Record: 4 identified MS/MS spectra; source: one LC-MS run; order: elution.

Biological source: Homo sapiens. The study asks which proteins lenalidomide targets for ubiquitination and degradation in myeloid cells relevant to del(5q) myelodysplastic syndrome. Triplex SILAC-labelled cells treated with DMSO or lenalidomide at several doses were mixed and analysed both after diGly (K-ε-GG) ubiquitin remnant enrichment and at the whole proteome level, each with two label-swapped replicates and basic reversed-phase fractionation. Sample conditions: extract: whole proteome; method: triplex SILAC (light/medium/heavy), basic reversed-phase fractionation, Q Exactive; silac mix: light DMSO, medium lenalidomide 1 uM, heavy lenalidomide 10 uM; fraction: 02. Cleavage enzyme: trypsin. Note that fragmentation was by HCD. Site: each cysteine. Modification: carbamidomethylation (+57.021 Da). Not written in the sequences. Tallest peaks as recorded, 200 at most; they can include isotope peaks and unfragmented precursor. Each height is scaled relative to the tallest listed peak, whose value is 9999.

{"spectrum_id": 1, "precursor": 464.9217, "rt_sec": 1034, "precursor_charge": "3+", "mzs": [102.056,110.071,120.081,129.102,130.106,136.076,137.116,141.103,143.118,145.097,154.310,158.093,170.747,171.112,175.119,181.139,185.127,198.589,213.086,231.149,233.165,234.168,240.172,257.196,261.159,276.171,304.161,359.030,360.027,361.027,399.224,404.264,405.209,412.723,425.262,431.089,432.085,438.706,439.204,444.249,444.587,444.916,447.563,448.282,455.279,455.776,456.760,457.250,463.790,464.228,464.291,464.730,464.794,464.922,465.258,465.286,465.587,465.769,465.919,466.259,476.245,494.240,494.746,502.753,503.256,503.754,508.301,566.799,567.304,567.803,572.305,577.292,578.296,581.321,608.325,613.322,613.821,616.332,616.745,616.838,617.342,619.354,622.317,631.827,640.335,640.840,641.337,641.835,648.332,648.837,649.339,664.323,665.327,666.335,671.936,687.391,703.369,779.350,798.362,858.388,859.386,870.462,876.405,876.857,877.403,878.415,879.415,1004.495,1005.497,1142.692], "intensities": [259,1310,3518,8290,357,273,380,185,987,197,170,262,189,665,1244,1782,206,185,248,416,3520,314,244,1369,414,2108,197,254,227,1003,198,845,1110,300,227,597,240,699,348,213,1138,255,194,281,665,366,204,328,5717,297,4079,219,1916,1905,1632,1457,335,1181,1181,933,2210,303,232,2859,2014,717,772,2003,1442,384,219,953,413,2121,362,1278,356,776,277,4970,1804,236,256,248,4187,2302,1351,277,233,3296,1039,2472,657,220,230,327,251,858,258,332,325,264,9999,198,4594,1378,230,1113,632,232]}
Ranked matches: {"IFKKPDSTATER": 0.99}
Identified fragments:
- Imm-E, 102.056
- Imm-F, 120.081
- y1-NH3, 158.093
- y1, 175.119
- int(PD), 213.086
- a2, 233.165
- a2 M+1, 234.168
- int(KK), 257.196
- b2, 261.159
- int(FK), 276.171
- y2, 304.161
- int(FKK), 404.264
- y3, 405.209
- y8++, 438.706
- y8++ M+1, 439.204
- prec+++, 464.922
- prec+++ M+1, 465.258
- y4, 476.245
- y9-NH3++, 494.240
- y9-NH3++ M+1, 494.746
- y9++, 502.753
- y9++ M+1, 503.256
- y9++ M+2, 503.754
- y10++, 566.799
- y10++ M+1, 567.304
- y10++ M+2, 567.803
- y5, 577.292
- y5 M+1, 578.296
- y11-NH3++, 631.827
- y11++, 640.335
- y11++ M+1, 640.840
- y11++ M+2, 641.337
- y11++ M+3, 641.835
- y6, 664.323
- y6 M+1, 665.327
- y6 M+2, 666.335
- y7, 779.350
- y8-H2O, 858.388
- y8-H2O M+1, 859.386
- y8, 876.405
- y8 M+1, 877.403
- y9, 1004.495
- y9 M+1, 1005.497

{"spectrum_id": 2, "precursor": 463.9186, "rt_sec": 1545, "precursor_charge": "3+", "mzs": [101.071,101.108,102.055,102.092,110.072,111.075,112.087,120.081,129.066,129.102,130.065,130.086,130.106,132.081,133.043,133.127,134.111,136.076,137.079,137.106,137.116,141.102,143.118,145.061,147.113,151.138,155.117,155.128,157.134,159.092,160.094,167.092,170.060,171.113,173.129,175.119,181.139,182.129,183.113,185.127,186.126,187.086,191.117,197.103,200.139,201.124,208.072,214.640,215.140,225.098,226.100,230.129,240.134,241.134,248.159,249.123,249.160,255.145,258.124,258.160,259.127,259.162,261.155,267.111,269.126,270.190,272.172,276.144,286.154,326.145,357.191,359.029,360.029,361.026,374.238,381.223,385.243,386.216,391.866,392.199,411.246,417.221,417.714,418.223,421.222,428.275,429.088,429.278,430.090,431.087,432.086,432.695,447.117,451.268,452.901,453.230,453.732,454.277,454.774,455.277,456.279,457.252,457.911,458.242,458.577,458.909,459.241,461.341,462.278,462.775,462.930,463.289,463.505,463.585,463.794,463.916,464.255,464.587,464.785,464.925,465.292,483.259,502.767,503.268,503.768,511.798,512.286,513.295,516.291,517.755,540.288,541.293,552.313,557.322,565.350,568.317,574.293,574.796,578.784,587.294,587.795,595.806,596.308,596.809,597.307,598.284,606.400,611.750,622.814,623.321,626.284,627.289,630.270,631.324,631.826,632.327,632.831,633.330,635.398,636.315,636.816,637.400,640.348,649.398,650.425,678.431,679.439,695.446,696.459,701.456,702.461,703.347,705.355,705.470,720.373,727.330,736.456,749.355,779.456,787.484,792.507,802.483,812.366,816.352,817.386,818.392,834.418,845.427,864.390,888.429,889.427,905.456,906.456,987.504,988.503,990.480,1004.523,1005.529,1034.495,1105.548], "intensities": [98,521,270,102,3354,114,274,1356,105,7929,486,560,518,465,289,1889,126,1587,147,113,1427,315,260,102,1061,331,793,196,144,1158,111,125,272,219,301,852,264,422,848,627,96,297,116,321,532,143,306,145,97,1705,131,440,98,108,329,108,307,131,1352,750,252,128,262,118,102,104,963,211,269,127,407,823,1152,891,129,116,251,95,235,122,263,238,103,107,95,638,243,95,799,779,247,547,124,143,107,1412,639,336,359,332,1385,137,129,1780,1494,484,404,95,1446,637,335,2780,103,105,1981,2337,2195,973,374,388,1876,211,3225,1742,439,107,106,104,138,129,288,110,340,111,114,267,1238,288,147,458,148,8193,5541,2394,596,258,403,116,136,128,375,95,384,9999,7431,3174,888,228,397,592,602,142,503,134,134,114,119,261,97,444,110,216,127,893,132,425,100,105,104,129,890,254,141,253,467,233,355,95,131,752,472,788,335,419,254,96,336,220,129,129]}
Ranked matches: {"KAWVANYERPR": 0.99}
Identified fragments:
- a1, 101.108
- Imm-E, 102.055
- Imm-R-NH3, 112.087
- Imm-Y, 136.076
- Imm-Y M+1, 137.079
- int(VA-CO), 143.118
- Imm-W, 159.092
- Imm-W M+1, 160.094
- int(VA), 171.113
- y1, 175.119
- b2-H2O, 182.129
- b2-NH3, 183.113
- b2, 200.139
- y3++, 214.640
- int(AW-CO), 230.129
- y2-NH3, 255.145
- int(AW), 258.124
- int(WV-CO), 258.160
- int(AW) M+1, 259.127
- int(WV-CO) M+1, 259.162
- y2, 272.172
- int(WV), 286.154
- int(AWV), 357.191
- b3, 386.216
- y3-NH3, 411.246
- b7++, 417.221
- y6++, 417.714
- y10+++, 421.222
- y3, 428.275
- y3 M+1, 429.278
- y7++, 453.230
- y7++ M+1, 453.732
- prec-H2O+++, 457.911
- prec-NH3+++, 458.242
- prec-NH3+++ M+1, 458.577
- prec-NH3+++ M+2, 458.909
- prec-NH3+++ M+3, 459.241
- prec+++, 463.916
- prec+++ M+1, 464.255
- prec+++ M+2, 464.587
- prec+++ M+3, 464.925
- y8++, 502.767
- y8++ M+1, 503.268
- y8++ M+2, 503.768
- y4-NH3, 540.288
- y4-NH3 M+1, 541.293
- y4, 557.322
- y9-NH3++, 587.294
- y9-NH3++ M+1, 587.795
- y9++, 595.806
- y9++ M+1, 596.308
- y9++ M+2, 596.809
- y9++ M+3, 597.307
- y10-NH3++, 622.814
- y10-NH3++ M+1, 623.321
- y10++, 631.324
- y10++ M+1, 631.826
- y10++ M+2, 632.327
- y10++ M+3, 632.831
- y5-NH3, 703.347
- y5, 720.373
- y6-NH3, 817.386
- y6-NH3 M+1, 818.392
- y6, 834.418
- y7-NH3, 888.429
- y7-NH3 M+1, 889.427
- y7, 905.456
- y7 M+1, 906.456
- y8-NH3, 987.504
- y8-NH3 M+1, 988.503
- y8, 1004.523
- y8 M+1, 1005.529

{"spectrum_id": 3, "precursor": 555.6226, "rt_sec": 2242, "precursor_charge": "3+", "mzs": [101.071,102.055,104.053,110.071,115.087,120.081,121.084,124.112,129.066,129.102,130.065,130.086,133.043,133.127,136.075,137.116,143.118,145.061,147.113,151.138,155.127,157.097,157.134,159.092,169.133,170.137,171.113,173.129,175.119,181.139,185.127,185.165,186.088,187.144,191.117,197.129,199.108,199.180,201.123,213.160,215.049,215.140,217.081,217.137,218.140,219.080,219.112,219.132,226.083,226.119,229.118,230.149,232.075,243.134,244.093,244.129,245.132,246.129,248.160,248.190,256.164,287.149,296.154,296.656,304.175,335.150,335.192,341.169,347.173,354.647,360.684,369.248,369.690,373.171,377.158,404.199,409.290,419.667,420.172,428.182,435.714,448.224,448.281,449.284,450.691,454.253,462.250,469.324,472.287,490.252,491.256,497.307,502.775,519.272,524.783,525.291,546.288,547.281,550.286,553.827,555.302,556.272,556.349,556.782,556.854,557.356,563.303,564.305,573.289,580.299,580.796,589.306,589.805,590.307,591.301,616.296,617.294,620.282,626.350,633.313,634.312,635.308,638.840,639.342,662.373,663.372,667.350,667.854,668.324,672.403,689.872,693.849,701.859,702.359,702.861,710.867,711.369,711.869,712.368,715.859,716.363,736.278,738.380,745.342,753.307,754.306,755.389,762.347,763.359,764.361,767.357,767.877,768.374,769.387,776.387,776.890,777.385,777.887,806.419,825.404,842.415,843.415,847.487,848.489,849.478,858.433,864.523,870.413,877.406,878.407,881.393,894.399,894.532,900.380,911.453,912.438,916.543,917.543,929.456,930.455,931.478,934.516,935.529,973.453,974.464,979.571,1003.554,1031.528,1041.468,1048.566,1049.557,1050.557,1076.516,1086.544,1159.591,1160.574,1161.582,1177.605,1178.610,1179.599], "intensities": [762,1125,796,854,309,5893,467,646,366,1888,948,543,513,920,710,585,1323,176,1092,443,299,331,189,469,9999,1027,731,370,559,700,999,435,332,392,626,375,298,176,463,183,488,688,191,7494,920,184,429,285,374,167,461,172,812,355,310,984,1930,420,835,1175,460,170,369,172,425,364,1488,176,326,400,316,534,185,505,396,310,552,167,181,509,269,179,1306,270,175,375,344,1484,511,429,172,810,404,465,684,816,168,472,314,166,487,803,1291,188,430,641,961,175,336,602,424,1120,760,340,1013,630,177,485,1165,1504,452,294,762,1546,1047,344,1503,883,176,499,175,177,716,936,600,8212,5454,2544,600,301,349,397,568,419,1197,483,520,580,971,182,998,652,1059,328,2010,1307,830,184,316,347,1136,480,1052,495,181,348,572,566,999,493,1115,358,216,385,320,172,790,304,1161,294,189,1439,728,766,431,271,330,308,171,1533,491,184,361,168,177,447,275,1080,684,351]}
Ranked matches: {"LMSGVENSGKVDISTK": 0.99}
Identified fragments:
- Imm-E, 102.055
- Imm-M, 104.053
- y1-H2O, 129.102
- y1-NH3, 130.086
- y1, 147.113
- y3-H2O++, 159.092
- a2, 217.137
- a2 M+1, 218.140
- int(SGV-H2O), 226.119
- y2-H2O, 230.149
- int(SGV), 244.129
- b2, 245.132
- y2, 248.160
- y3, 335.192
- int(SGVE), 373.171
- y10++, 524.783
- y5, 563.303
- y5 M+1, 564.305
- y11-H2O++, 580.299
- y11-H2O++ M+1, 580.796
- y11++, 589.306
- y11++ M+1, 589.805
- y11++ M+2, 590.307
- y12++, 638.840
- y6, 662.373
- y6 M+1, 663.372
- y13++, 667.350
- y13++ M+1, 667.854
- y14-H2O++, 701.859
- y14-NH3++, 702.359
- y14-NH3++ M+1, 702.861
- y14++, 710.867
- y14++ M+1, 711.369
- y14++ M+2, 711.869
- y14++ M+3, 712.368
- y15-NH3++, 767.877
- y15-NH3++ M+1, 768.374
- y15++, 776.387
- y15++ M+1, 776.890
- y15++ M+2, 777.385
- y15++ M+3, 777.887
- y8, 847.487
- y8 M+1, 848.489
- y9, 934.516
- y10-NH3, 1031.528
- y10, 1048.566
- y11-H2O, 1159.591
- y11-NH3, 1160.574
- y11-NH3 M+1, 1161.582
- y11, 1177.605
- y11 M+1, 1178.610

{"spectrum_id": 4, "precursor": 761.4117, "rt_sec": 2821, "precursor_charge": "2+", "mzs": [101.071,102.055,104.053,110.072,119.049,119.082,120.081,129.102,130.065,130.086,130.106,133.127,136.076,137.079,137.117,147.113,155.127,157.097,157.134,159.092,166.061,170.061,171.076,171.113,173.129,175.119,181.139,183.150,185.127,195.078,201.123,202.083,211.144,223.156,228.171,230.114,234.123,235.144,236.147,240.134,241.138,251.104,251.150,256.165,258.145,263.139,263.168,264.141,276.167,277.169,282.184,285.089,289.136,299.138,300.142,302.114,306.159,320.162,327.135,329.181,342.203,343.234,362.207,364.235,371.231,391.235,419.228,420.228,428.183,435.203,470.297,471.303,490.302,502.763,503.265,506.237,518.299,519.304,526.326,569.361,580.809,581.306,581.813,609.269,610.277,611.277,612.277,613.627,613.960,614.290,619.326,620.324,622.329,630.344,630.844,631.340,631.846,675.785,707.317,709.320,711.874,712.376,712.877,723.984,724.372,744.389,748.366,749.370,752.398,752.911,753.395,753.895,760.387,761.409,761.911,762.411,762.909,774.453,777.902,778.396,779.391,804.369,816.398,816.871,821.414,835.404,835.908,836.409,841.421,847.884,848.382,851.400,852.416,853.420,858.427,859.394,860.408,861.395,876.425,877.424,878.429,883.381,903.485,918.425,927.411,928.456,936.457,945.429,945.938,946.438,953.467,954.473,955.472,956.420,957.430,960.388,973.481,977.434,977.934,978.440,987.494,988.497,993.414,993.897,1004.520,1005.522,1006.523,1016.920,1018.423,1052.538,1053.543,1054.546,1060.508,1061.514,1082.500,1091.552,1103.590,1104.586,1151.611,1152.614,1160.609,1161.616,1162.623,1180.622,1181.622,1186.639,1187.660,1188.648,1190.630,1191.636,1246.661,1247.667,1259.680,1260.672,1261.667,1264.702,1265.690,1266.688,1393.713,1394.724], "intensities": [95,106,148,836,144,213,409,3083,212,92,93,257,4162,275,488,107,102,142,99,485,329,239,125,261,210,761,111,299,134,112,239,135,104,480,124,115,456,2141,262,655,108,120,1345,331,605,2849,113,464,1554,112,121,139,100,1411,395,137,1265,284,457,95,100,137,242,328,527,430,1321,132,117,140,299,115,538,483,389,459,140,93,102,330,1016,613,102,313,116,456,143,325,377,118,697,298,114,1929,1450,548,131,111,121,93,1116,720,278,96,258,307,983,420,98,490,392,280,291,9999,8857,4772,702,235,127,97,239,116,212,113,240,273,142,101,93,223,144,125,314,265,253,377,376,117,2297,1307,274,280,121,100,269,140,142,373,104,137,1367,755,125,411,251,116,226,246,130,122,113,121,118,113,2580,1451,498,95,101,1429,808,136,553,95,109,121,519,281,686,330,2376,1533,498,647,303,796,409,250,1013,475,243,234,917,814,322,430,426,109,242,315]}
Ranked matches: {"VYVGVKQEIAEMR": 0.99}
Identified fragments:
- Imm-Q, 101.071
- Imm-E, 102.055
- Imm-M, 104.053
- int(VG-CO), 129.102
- int(VG-CO) M+1, 130.106
- Imm-Y, 136.076
- Imm-Y M+1, 137.079
- int(VG), 157.097
- int(IA-CO), 157.134
- y1, 175.119
- int(IA), 185.127
- int(VK), 228.171
- a2, 235.144
- a2 M+1, 236.147
- int(VGV), 256.165
- b2, 263.139
- b2 M+1, 264.141
- y2-NH3, 289.136
- y2, 306.159
- int(YVG), 320.162
- b3, 362.207
- a4, 391.235
- b4, 419.228
- b4 M+1, 420.228
- y3, 435.203
- a5, 490.302
- y8++, 502.763
- y8++ M+1, 503.265
- y4, 506.237
- b5, 518.299
- b5 M+1, 519.304
- y10++, 580.809
- y10++ M+1, 581.306
- y10++ M+2, 581.813
- y5, 619.326
- y5 M+1, 620.324
- y11++, 630.344
- y11++ M+1, 630.844
- y11++ M+2, 631.340
- y11++ M+3, 631.846
- y12++, 711.874
- y12++ M+1, 712.376
- y12++ M+2, 712.877
- y6, 748.366
- y6 M+1, 749.370
- prec-H2O++, 752.398
- prec++, 761.409
- prec++ M+1, 761.911
- prec++ M+2, 762.411
- prec++ M+3, 762.909
- b7, 774.453
- y7-NH3, 859.394
- y7, 876.425
- y7 M+1, 877.424
- y7 M+2, 878.429
- y8-NH3, 987.494
- y8-NH3 M+1, 988.497
- y8, 1004.520
- y8 M+1, 1005.522
- y8 M+2, 1006.523
- y9, 1103.590
- y9 M+1, 1104.586
- y10, 1160.609
- y10 M+1, 1161.616
- y10 M+2, 1162.623
- y11, 1259.680
- y11 M+1, 1260.672
- y11 M+2, 1261.667